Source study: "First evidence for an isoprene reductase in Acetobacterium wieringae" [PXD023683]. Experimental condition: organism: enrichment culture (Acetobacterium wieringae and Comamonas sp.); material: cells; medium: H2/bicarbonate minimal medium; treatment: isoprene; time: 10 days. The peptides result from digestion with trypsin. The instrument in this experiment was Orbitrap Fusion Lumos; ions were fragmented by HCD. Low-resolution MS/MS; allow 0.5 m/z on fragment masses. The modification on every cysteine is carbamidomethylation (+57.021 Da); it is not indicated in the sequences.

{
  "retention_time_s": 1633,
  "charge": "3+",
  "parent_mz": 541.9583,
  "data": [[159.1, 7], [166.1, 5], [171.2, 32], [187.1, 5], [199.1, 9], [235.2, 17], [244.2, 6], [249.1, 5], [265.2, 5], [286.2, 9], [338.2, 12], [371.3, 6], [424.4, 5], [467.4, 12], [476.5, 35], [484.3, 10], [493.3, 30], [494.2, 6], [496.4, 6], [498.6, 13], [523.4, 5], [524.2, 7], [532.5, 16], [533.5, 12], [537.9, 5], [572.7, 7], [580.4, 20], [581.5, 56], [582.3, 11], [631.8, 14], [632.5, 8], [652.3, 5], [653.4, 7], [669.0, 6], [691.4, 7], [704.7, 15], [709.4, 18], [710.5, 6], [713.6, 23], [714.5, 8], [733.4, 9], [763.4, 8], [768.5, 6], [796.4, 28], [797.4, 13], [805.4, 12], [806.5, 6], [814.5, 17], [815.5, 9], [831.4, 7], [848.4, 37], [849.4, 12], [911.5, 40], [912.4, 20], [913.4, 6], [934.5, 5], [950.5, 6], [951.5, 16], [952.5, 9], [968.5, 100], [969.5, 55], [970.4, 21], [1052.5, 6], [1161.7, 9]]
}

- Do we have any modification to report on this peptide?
  None to report.

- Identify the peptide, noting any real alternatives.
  {"VVYTPLHGSGNQPVR": "confident"}

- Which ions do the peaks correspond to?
  171.2	a2
199.1	b2
371.3	y3
467.4	y9-18(2+)
476.5	y9(2+)
581.5	y11(2+)
631.8	y12(2+)
652.3	y6-18
653.4	y6-17
713.6	y13(2+)
796.4	y8-18
797.4	y8-18 isotope
814.5	y8
815.5	y8 isotope
934.5	y9-17
951.5	y9
952.5	y9 isotope
1161.7	y11

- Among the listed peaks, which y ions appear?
  y3, y8, y9, y11, y12 and y13.

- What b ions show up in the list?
  b2.

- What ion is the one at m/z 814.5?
  The annotation at m/z 814.5 is y8, which stands for the last 8 residues (GSGNQPVR), charge 1+.